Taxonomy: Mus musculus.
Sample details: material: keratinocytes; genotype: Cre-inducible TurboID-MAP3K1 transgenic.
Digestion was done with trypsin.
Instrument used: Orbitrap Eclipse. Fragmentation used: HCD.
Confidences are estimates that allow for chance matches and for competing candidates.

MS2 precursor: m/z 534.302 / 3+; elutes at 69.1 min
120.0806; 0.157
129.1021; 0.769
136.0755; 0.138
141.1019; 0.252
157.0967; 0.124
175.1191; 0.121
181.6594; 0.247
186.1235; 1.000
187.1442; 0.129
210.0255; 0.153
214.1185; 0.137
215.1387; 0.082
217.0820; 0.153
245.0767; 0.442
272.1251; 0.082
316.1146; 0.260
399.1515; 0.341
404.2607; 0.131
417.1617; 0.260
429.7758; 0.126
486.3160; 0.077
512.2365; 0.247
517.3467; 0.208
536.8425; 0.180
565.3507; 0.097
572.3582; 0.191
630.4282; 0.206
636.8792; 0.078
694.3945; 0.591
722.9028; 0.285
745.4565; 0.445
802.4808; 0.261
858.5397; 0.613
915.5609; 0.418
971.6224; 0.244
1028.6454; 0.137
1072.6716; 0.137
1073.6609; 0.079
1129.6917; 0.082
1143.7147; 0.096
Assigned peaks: 175.1191 y1, 186.1235 a2, 187.1442 internal-TI-CO, 214.1185 b2, 215.1387 internal-TI, 217.0820 internal-DE-CO, 245.0767 internal-DE, 316.1146 internal-DEA, 404.2607 y3, 417.1617 internal-DEAT, 429.7758 y7++, 486.3160 y8++, 517.3467 y4, 536.8425 y9++, 572.3582 y10++, 630.4282 y5, 636.8792 y11++, 694.3945 y12++, 745.4565 y6, 858.5397 y7, 971.6224 y8, 1072.6716 y9, 1143.7147 y10
What it could be:
1. [Carbamidomethyl]-GVDEATIIDILTKR (0.30)
2. GVD[Carbamidomethyl]EATIIDILTKR (0.25)
3. GVDE[Carbamidomethyl]ATIIDILTKR (0.10)
4. none of these (0.35)
Measured neutral mass: 1599.884 Da